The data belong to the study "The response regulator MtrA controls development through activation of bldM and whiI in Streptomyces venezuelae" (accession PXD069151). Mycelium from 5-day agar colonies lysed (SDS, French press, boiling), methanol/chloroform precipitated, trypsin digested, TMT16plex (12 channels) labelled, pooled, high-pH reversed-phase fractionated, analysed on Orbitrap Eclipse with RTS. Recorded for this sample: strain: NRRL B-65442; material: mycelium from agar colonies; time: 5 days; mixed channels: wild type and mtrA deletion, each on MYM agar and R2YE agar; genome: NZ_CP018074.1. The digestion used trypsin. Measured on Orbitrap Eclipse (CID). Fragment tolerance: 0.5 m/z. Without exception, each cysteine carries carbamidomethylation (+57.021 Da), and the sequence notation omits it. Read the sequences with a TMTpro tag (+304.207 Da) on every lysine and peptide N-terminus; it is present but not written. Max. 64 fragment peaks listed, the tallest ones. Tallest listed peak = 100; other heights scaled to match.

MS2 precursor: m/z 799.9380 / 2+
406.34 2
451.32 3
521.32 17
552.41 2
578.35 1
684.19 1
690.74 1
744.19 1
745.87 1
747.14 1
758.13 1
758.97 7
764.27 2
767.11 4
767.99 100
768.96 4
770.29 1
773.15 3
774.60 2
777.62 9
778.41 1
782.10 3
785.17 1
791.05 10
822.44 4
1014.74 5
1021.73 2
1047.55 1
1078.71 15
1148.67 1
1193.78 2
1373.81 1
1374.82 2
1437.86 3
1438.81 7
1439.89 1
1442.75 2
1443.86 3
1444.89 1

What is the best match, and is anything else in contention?
TDGPM[Oxidation]PQTK
Match confidence: confident

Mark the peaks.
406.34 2 b1
451.32 3 y1
521.32 17 b2
552.41 2 y2
578.35 1 b3
684.19 1 ?
690.74 1 ?
744.19 1 ?
745.87 1 ?
747.14 1 ?
758.13 1 ?
758.97 7 ?
764.27 2 ?
767.11 4 ?
767.99 100 ?
768.96 4 ?
770.29 1 ?
773.15 3 ?
774.60 2 ?
777.62 9 y4
778.41 1 ?
782.10 3 ?
785.17 1 ?
791.05 10 p-H2O^2
822.44 4 b5
1014.74 5 ?
1021.73 2 ?
1047.55 1 b7
1078.71 15 y7
1148.67 1 ?
1193.78 2 y8
1373.81 1 ?
1374.82 2 ?
1437.86 3 ?
1438.81 7 ?
1439.89 1 ?
1442.75 2 ?
1443.86 3 ?
1444.89 1 ?

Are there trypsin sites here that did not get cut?
There are none.

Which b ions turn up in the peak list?
b1, b2, b3, b5 and b7.

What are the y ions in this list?
y1, y2, y4, y7 and y8.